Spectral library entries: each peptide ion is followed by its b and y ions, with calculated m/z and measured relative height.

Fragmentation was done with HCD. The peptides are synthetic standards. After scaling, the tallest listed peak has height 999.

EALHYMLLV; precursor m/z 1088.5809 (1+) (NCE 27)
451.2299 350 b4
614.2933 472 b5
745.3338 584 b6
775.4171 125 y6
858.4178 986 b7
971.5019 999 b8

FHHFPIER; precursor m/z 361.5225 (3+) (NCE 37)
175.1190 892 y1
211.6004 28 b3++
257.6528 143 y4++
285.1346 999 b2
304.1616 466 y2
399.7165 14 y6++
417.2456 576 y3
422.1935 516 b3
514.2984 606 y4
569.2619 13 b4
661.3668 139 y5
798.4257 40 y6

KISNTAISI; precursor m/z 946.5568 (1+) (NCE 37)
219.1339 696 y2
242.1863 960 b2
329.2183 711 b3
443.2613 737 b4
615.3461 999 b6
728.4301 804 b7